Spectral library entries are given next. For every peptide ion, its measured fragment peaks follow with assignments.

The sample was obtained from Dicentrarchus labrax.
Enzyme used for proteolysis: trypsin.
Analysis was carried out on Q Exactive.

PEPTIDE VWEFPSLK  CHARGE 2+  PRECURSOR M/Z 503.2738
m/z 70.066, intensità 19 = immonium P
m/z 72.082, intensità 100 = immonium V
m/z 84.045, intensità 3 = immonium E-H2O
m/z 84.081, intensità 6 = immonium K-NH3
m/z 86.097, intensità 43 = immonium L/I
m/z 89.060, intensità 11
m/z 99.092, intensità 5
m/z 102.056, intensità 7 = immonium E
m/z 120.081, intensità 15 = immonium F
m/z 127.087, intensità 82
m/z 129.102, intensità 12 = y1-H2O
m/z 130.065, intensità 12
m/z 130.087, intensità 6 = y1-NH3
m/z 132.081, intensità 17
m/z 133.086, intensità 11
m/z 136.076, intensità 6
m/z 143.118, intensità 3
m/z 147.113, intensità 10 = y1
m/z 159.092, intensità 29 = immonium W
m/z 167.056, intensità 4
m/z 167.082, intensità 4 = PS-H2O internal
m/z 170.060, intensità 12
m/z 173.129, intensità 4
m/z 175.119, intensità 5
m/z 177.112, intensità 5
m/z 185.092, intensità 6 = PS internal
m/z 187.087, intensità 29
m/z 196.769, intensità 3
m/z 213.139, intensità 6
m/z 242.186, intensità 3 = y2-H2O
m/z 249.124, intensità 3 = EF-CO internal
m/z 258.160, intensità 44 = a2
m/z 260.197, intensità 8 = y2
m/z 261.701, intensità 3
m/z 277.119, intensità 7 = EF internal
m/z 280.166, intensità 10 = PSL-H2O internal
m/z 283.355, intensità 2
m/z 286.155, intensità 22 = b2
m/z 298.176, intensità 7 = PSL internal
m/z 299.062, intensità 10
m/z 299.104, intensità 4
m/z 314.150, intensità 3
m/z 316.130, intensità 6 = WE internal
m/z 316.186, intensità 3
m/z 344.977, intensità 4
m/z 347.229, intensità 7 = y3
m/z 357.213, intensità 4
m/z 415.197, intensità 4 = b3
m/z 417.246, intensità 2
m/z 425.182, intensità 5
m/z 426.271, intensità 9 = y4-H2O
m/z 442.735, intensità 3
m/z 444.281, intensità 50 = y4
m/z 445.227, intensità 9 = y7-NH3^2
m/z 515.357, intensità 2
m/z 573.341, intensità 3 = y5-H2O
m/z 591.350, intensità 19 = y5
m/z 702.382, intensità 9 = y6-H2O
m/z 720.393, intensità 23 = y6
m/z 759.470, intensità 2
m/z 794.160, intensità 2
m/z 906.473, intensità 6 = y7
m/z 977.872, intensità 2
m/z 1020.621, intensità 2
How sure: 99%

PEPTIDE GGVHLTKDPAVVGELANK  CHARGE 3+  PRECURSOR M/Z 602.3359
m/z 129.102, intensità 100 = y1-H2O
m/z 130.086, intensità 35 = y1-NH3
m/z 141.102, intensità 31
m/z 143.118, intensità 85
m/z 147.113, intensità 50 = y1
m/z 158.092, intensità 15
m/z 169.097, intensità 48
m/z 171.113, intensità 44
m/z 185.128, intensità 12
m/z 186.087, intensità 36
m/z 187.071, intensità 19
m/z 223.155, intensità 57
m/z 226.118, intensità 29
m/z 240.098, intensità 17
m/z 243.109, intensità 21
m/z 251.150, intensità 69
m/z 260.197, intensità 19
m/z 261.156, intensità 50 = y2
m/z 268.165, intensità 21 = PAV internal
m/z 284.124, intensità 16 = DPA internal
m/z 286.139, intensità 13 = VGE internal
m/z 300.155, intensità 37 = GEL internal
m/z 323.183, intensità 28 = a4
m/z 332.192, intensità 24 = y3
m/z 351.177, intensità 37 = b4
m/z 362.181, intensità 20
m/z 371.192, intensità 12 = GELA internal
m/z 404.719, intensità 14 = b8^2
m/z 416.213, intensità 18
m/z 436.265, intensità 23 = a5
m/z 445.276, intensità 29 = y4
m/z 464.262, intensità 50 = b5
m/z 474.767, intensità 16
m/z 487.251, intensità 16
m/z 488.765, intensità 39 = b10^2
m/z 524.301, intensità 18
m/z 538.299, intensità 20 = b11^2
m/z 565.307, intensità 39 = b6
m/z 574.321, intensità 14 = y5
m/z 586.319, intensità 12
m/z 631.340, intensità 95 = y6
m/z 657.356, intensità 20
m/z 679.302, intensità 34
m/z 681.362, intensità 13
m/z 730.408, intensità 95 = y7
m/z 778.371, intensità 27
m/z 790.416, intensità 21 = b8-H2O
m/z 794.417, intensità 12
m/z 808.428, intensità 37 = b8
m/z 822.437, intensità 12
m/z 829.478, intensità 47 = y8
m/z 860.469, intensità 13
m/z 862.479, intensità 12
m/z 879.469, intensità 16
m/z 881.449, intensità 19
m/z 907.495, intensità 13
m/z 951.477, intensità 33
m/z 994.532, intensità 17
m/z 997.564, intensità 15 = y10
m/z 1016.561, intensità 13
m/z 1064.559, intensità 16
m/z 1065.563, intensità 18
m/z 1075.590, intensità 13 = b11
m/z 1179.612, intensità 14
How sure: 99%

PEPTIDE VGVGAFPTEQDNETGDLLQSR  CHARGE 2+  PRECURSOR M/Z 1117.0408
m/z 171.113, intensità 6
m/z 175.119, intensità 9 = y1
m/z 183.113, intensità 12
m/z 208.755, intensità 5
m/z 214.119, intensità 7 = GVG internal
m/z 214.552, intensità 5
m/z 217.604, intensità 7
m/z 228.133, intensità 5 = VGA internal
m/z 257.160, intensità 8
m/z 259.144, intensità 8
m/z 262.151, intensità 15 = y2
m/z 283.348, intensità 8
m/z 285.156, intensità 13 = GVGA internal
m/z 330.181, intensità 9
m/z 333.156, intensità 13
m/z 339.203, intensità 10
m/z 347.209, intensità 6
m/z 356.228, intensità 9
m/z 367.472, intensità 6
m/z 387.202, intensità 7
m/z 390.209, intensità 15 = y3
m/z 404.229, intensità 17
m/z 415.234, intensità 10
m/z 429.249, intensità 11
m/z 432.225, intensità 31
m/z 448.101, intensità 5
m/z 458.276, intensità 8
m/z 486.270, intensità 11 = y4-NH3
m/z 503.297, intensità 25 = y4
m/z 531.292, intensità 14 = b6
m/z 571.235, intensità 7 = PTEQD internal
m/z 616.378, intensità 42 = y5
m/z 618.390, intensità 6
m/z 758.395, intensità 8
m/z 781.593, intensità 6
m/z 851.898, intensità 13 = y15^2
m/z 889.473, intensità 22 = y8
m/z 925.435, intensità 9 = y16^2
m/z 1045.511, intensità 10
m/z 1132.559, intensità 29 = y10
m/z 1216.426, intensità 6
m/z 1247.587, intensità 19 = y11
m/z 1251.943, intensità 7
m/z 1283.285, intensità 6
m/z 1358.621, intensità 8 = y12-NH3
m/z 1375.647, intensità 11 = y12
m/z 1376.651, intensità 14 = y12+i
m/z 1505.693, intensità 11
m/z 1556.781, intensità 6
m/z 1605.744, intensità 10 = y14
m/z 1684.779, intensità 11 = y15-H2O
m/z 1685.777, intensità 17 = y15-NH3
m/z 1702.785, intensità 100 = y15
m/z 1770.933, intensità 7
m/z 1849.868, intensità 18 = y16
m/z 1850.844, intensità 13
m/z 2272.352, intensità 8
m/z 2285.141, intensità 7
How sure: 99%

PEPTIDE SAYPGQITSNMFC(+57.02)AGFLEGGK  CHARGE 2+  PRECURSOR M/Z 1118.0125
m/z 155.082, intensità 11 = PG internal
m/z 158.750, intensità 5
m/z 172.108, intensità 12
m/z 175.119, intensità 8
m/z 193.889, intensità 6
m/z 196.766, intensità 8
m/z 204.087, intensità 10
m/z 204.134, intensità 7 = y2
m/z 261.123, intensità 8 = YP internal
m/z 261.156, intensità 34 = y3
m/z 274.093, intensità 8
m/z 283.140, intensità 100 = PGQ internal
m/z 283.344, intensità 7
m/z 316.221, intensità 6
m/z 322.139, intensità 9 = b3
m/z 330.129, intensità 7
m/z 351.205, intensità 7
m/z 368.230, intensità 21
m/z 372.189, intensità 7 = y4-H2O
m/z 390.199, intensità 25 = y4
m/z 396.224, intensità 24 = PGQI internal
m/z 435.202, intensità 9
m/z 442.730, intensità 11
m/z 443.214, intensità 8
m/z 499.280, intensità 7
m/z 503.282, intensità 30 = y5
m/z 584.307, intensità 7 = PGQITS internal
m/z 625.647, intensità 7
m/z 650.351, intensità 15 = y6
m/z 699.347, intensità 8 = b7-H2O
m/z 707.371, intensità 32 = y7
m/z 778.411, intensità 24 = y8
m/z 926.396, intensità 8
m/z 938.441, intensità 25 = y9
m/z 957.444, intensità 18 = y18^2
m/z 1085.509, intensità 35 = y10
m/z 1216.549, intensità 22 = y11
m/z 1228.518, intensità 21
m/z 1299.554, intensità 13
m/z 1330.593, intensità 18 = y12
m/z 1417.630, intensità 25 = y13
m/z 1449.753, intensità 8
m/z 1518.677, intensità 52 = y14
m/z 1551.753, intensità 7
m/z 1631.755, intensità 14 = y15
m/z 1635.837, intensità 8
m/z 1636.851, intensità 13
m/z 1681.768, intensità 29
m/z 1770.943, intensità 9
m/z 1817.812, intensità 8
m/z 1913.889, intensità 15 = y18
m/z 2285.274, intensità 8
How sure: 99%